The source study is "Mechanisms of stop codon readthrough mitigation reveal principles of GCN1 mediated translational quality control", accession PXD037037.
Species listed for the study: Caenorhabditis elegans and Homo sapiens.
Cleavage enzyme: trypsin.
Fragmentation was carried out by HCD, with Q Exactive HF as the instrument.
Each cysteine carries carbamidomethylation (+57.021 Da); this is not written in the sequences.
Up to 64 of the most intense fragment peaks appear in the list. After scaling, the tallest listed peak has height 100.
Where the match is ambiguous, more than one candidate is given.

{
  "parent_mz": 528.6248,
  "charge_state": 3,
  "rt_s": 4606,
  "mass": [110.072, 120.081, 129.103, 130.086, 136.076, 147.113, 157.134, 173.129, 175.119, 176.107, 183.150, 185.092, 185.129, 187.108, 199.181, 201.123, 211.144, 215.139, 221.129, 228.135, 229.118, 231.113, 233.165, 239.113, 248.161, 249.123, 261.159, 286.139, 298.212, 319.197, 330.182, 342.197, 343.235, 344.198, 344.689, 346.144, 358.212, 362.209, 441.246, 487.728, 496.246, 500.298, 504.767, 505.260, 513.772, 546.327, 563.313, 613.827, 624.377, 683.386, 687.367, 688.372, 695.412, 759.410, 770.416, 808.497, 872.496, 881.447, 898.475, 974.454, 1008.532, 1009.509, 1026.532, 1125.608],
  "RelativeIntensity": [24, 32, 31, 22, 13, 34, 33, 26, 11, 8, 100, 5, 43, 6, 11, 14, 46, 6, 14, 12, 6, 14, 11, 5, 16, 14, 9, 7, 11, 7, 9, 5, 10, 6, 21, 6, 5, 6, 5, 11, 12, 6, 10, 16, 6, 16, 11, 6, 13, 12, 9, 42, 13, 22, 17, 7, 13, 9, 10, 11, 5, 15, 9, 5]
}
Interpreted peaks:
183.150 a2
211.144 b2
185.129 int(LA)
147.113 y1
157.134 int(LA-CO)
120.081 immonium F
129.103 y1-H2O
173.129 int(TV-CO)
110.072 immonium H
130.086 y1-NH3
770.416 y8
505.260 y10-NH3^2+
546.327 y6
248.161 y2
1009.509 y10-NH3
201.123 int(TV)
231.113 int(FT-H2O)
249.123 int(FT)
221.129 int(FT-CO)
683.386 y7
228.135 int(VQ)
563.313 y11^2+
233.165 int(LF-CO)
898.475 y9
504.767 y10-H2O^2+
261.159 int(LF)
1026.532 y10
881.447 y9-NH3
687.367 y13^2+
319.197 y3
513.772 y10^2+
344.198 int(LFT-H2O)
362.209 int(LFT)
613.827 y12^2+
1125.608 y11
1008.532 y10-H2O
441.246 b4-H2O
342.197 y7^2+
358.212 b3
Best hit: PLFTVQQSHGGLATK (99%)
PTMs: none
Chemical formula: C71H114N20O21
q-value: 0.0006
Taxon: Caenorhabditis elegans